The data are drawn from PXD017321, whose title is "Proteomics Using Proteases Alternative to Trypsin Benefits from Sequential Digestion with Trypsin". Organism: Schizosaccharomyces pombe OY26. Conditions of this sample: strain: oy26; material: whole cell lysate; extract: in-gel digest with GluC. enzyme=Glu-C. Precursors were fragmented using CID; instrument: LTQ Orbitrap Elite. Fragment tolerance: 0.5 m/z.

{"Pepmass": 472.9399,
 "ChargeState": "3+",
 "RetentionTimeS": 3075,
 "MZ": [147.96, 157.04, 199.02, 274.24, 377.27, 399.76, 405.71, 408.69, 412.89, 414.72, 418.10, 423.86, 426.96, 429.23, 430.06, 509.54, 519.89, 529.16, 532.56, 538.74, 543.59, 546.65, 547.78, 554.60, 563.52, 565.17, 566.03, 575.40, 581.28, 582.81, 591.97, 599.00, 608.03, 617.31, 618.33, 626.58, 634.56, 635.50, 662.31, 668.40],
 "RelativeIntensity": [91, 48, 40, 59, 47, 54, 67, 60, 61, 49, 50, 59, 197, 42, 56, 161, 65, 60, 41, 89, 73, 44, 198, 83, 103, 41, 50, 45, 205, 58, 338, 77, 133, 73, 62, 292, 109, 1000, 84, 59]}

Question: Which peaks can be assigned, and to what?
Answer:
mz,ion
147.96,y1
377.27,b7^2+
426.96,b8^2+
519.89,b10^2+
554.60,b5 or b11-18^2+
563.52,b11^2+
565.17,y6
591.97,b12^2+
608.03,y12-18^2+
626.58,b13-18^2+
635.50,b13^2+

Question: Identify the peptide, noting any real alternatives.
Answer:
- ALKLKQAVVSSGSE	0.99

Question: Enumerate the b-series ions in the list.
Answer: b7, b8, b10, b11, b12 and b13.